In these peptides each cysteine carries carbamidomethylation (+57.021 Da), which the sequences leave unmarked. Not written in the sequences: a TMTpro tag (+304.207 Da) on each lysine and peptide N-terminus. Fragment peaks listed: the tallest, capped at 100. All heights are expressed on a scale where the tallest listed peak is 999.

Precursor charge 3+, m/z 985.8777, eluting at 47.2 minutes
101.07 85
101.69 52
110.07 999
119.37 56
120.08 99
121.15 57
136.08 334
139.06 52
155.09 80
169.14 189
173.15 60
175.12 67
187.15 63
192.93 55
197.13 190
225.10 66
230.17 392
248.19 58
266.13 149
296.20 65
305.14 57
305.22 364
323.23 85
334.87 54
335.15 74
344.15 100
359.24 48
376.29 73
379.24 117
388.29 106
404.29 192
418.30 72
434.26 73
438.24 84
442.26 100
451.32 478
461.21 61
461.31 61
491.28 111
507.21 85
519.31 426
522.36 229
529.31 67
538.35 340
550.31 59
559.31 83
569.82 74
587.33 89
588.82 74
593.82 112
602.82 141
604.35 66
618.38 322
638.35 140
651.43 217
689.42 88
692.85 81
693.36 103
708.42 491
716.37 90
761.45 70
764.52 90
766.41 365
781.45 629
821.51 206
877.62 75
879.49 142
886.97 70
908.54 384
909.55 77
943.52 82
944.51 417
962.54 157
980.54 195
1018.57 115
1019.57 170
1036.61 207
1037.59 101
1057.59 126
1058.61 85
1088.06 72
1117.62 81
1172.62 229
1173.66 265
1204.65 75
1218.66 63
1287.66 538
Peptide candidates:
#1 VDVYYLDDPVVTVHQSIGEAK (99%)
Modified residues: only the fixed ones | Share of listed intensity explained: 57% | Bonds covered: 15 of 20 | Source protein: MAM domain-containing glycosylphosphatidylinositol anchor protein 2 (Mdga2, P60755) | Order taken from the database: P9-V13, G18-E19
Peak annotations:
immonium Q: 101.07
immonium H: 110.07
immonium Y: 136.08
int PV-CO: 169.14
int PV: 197.13
int HQ: 266.13
intact tag: 305.22
int LDD: 344.15
a(1): 376.29
b(1): 404.29
y(1): 451.32
int YLDD: 507.21
b(2): 519.31
y(2): 522.36
y(8)++: 587.33
b(3): 618.38
y(4): 708.42
b(4): 781.45
y(5): 821.51
y(6): 908.54
b(5): 944.51
y(7)-NH3: 1019.57
y(7): 1036.61
b(6): 1057.59
b(7): 1172.62
y(8): 1173.66
b(8): 1287.66

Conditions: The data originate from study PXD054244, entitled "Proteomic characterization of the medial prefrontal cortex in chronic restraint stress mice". Sampled organism(s): Mus musculus. The sample: material: medial prefrontal cortex. Enzyme: trypsin. The peptides were measured on Orbitrap Fusion Lumos.